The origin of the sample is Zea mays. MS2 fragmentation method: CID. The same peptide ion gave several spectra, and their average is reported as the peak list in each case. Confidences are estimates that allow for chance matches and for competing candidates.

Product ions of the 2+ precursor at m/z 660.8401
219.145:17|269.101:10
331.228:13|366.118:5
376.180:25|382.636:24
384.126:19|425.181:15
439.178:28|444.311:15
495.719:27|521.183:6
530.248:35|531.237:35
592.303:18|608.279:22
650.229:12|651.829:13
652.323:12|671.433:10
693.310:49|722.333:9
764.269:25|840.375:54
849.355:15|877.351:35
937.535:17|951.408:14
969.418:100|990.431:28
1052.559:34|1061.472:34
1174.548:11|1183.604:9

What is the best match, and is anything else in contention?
{"HMDHENILALK": "almost certain, 99%"}

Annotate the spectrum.
ion	m/z
y3	331.228
y4	444.311
y6	671.433
y8	937.535
y9	1052.559
y10	1183.604
y10++	592.303
b2	269.101
b3	384.126
b4	521.183
b5	650.229
b6	764.269
b6++	382.636
b7	877.351
b7++	439.178
b8	990.431
b8++	495.719
b9	1061.472
b9++	531.237
b10	1174.548
b3-H2O	366.118
a7	849.355
precursor-H2O++	651.829
precursor-NH3++	652.323

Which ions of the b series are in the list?
b2, b3, b4, b5, b6, b7, b8, b9 and b10.

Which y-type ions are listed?
y3, y4, y6, y8, y9 and y10.